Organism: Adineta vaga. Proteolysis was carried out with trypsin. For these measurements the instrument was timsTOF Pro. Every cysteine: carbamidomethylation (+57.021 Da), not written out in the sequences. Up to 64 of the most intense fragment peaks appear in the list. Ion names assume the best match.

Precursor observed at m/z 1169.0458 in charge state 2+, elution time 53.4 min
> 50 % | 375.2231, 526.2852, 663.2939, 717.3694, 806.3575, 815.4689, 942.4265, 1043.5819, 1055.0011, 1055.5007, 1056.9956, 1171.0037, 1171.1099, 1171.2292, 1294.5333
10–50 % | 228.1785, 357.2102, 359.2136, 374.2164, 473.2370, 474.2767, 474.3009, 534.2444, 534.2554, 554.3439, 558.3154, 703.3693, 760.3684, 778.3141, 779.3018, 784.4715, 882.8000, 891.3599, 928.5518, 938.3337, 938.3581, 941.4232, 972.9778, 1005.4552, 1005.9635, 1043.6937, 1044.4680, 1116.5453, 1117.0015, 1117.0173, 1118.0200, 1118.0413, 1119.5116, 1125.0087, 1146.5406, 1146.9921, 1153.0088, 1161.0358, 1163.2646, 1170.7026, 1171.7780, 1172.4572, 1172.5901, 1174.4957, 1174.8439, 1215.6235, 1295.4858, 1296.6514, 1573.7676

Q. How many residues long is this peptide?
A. 20 residues long.

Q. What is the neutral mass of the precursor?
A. The expression (m/z − 1.00728) × 2 evaluates to 2336.077 Da.

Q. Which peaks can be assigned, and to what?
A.
y4	374.2164
y5 +C	534.2444
y6 +E	663.2939
y7 +D	778.3141
y8 +C	938.3337
y11 +DQL	1294.5333
y16++	941.4232
y17++ +K	1005.4552
y18++ +V	1055.0011
y19++ +E	1119.5116
b7	815.4689
b8 +L	928.5518
b9 +D	1043.5819
y17++ 13C	1005.9635
y18++ 13C	1055.5007

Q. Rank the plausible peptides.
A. VEVKPYVLDDQLCDECAGAR
Match probability: 0.99

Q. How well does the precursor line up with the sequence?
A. We calculate m/z 1169.0461, so the error is -0.3 ppm.